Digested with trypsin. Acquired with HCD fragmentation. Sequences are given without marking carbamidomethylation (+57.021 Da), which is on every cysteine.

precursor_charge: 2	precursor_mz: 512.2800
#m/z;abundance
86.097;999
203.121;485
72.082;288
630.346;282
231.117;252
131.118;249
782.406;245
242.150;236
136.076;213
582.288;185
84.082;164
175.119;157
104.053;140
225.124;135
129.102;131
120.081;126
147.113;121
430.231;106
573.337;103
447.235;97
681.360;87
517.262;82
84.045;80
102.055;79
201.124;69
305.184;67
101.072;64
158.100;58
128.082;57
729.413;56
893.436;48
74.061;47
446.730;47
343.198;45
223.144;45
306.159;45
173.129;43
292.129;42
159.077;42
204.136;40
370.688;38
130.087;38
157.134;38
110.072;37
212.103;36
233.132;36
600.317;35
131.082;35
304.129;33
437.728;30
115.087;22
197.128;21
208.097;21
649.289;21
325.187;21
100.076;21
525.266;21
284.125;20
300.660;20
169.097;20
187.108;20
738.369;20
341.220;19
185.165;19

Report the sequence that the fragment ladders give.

The precursor appears at m/z 512.2800 with charge 2+; its neutral mass is 1022.545 Da.

y fragments, read from the C-terminus, starting with one water and one proton (19.018):
y1 147.113: +128.095 = K
y2 204.136: +57.023 = G
y3 305.184: +101.048 = T
y5 525.266: +220.082 = possibly G + Y
y6 582.288: +57.022 = G
y7 681.360: +99.072 = V
y8 782.406: +101.046 = T
Delta mass, final y ion to intact peptide (MH+): 241.15 = possibly L/I + Q

The b-ion series, read from the N-terminus, with a start of 1.007 (one proton):
b2 242.150: +241.143 = possibly L/I + Q
b3 343.198: +101.048 = T

Reading, N- to C-terminus: {241.143}TVG{220.082}TGK (unresolved stretches are given as masses).

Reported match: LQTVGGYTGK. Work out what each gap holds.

Gap 241.143 -> LQ (241.143)
Gap 220.082 -> GY (220.085)
The whole peptide comes to 1022.540 Da, against 1022.545 measured.

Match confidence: 0.90
Peak labels:
imm V: 72.082
imm T: 74.061
imm Q-NH3: 84.045
imm K-NH3: 84.082
imm L/I: 86.097
imm Q: 101.072
y1-H2O: 129.102
y1-NH3: 130.087
internal TG-CO: 131.082
imm Y: 136.076
y1: 147.113
internal TG: 159.077
internal TV-CO: 173.129
y2-NH3: 187.108
internal TV: 201.124
y2: 204.136
b2-NH3: 225.124
b2: 242.150
y3: 305.184
b3-H2O: 325.187
b3: 343.198
y9-H2O(2+): 446.730
y5: 525.266
y6: 582.288
y7: 681.360
y8: 782.406
y9-NH3: 893.436